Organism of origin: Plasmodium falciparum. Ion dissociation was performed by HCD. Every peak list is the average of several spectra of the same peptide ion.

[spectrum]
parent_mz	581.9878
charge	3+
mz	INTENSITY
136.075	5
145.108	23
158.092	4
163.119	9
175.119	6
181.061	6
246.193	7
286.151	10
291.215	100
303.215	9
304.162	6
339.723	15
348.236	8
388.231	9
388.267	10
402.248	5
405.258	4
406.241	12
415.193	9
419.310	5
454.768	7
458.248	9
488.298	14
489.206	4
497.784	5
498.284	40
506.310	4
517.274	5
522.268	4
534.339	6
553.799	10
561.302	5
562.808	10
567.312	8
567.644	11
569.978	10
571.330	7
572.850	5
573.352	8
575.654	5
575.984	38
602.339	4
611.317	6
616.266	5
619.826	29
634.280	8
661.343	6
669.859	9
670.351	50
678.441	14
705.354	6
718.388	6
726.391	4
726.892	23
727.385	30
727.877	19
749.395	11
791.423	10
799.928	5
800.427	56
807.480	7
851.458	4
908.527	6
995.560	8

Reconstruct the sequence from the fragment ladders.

The precursor at m/z 581.9878 with charge 3+ has a neutral mass of 1742.942 Da.

y series, reading in from the C-terminus, initial value water plus a proton (19.018):
y1 291.215: +272.197 = K(+144.10)
y2 406.241: +115.026 = D
y3 678.441: +272.200 = K(+144.10)
y4 807.480: +129.039 = E
y5 908.527: +101.047 = T
y6 995.560: +87.033 = S
Last y -> MH+ (whole peptide): 748.39 = unidentified residues

Stepping through the b ions from the N-terminus, beginning from a proton (1.007):
b2 405.258: +404.251 = possibly F + L/I, after taking off the terminal +144.10
b3 506.310: +101.052 = T
b5 749.395: +243.085 = possibly D + Q, or E + N, or G + W

Together the steps give [404.251 Da]T[243.085 Da]STEK[+144.1021]DK[+144.1021], with each open stretch written as its mass.

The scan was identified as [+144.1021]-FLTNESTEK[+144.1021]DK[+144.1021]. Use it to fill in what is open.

- [+144.1021]-FL: calculated 404.255, observed 404.251
- NE: calculated 243.086, observed 243.085
Its calculated mass is 1742.942 Da, and the precursor gives 1742.942.

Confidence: 99%
Fragment assignments:
y1 291.215
y2 406.241
y3 678.441
y3 2+ 339.723
y4 807.480
y5 908.527
y5 2+ 454.768
y6 995.560
y6 2+ 498.284
y7 2+ 562.808
y8 2+ 619.826
y9 2+ 670.351
y10 2+ 726.892
b2 405.258
b3 506.310
b5 749.395
b9 2+ 669.859
y2-H2O 388.231
y7-H2O 2+ 553.799
y8-NH3 2+ 611.317
b3-H2O 488.298
b4-H2O 602.339
b9-NH3 2+ 661.343
precursor-H2O 3+ 575.984
int(EK[+144.1021]) 402.248
int(EK[+144.1021]D) 517.274
tag ion 145.108
y10 2+ isotope 727.385
y10 2+ 2nd isotope 727.877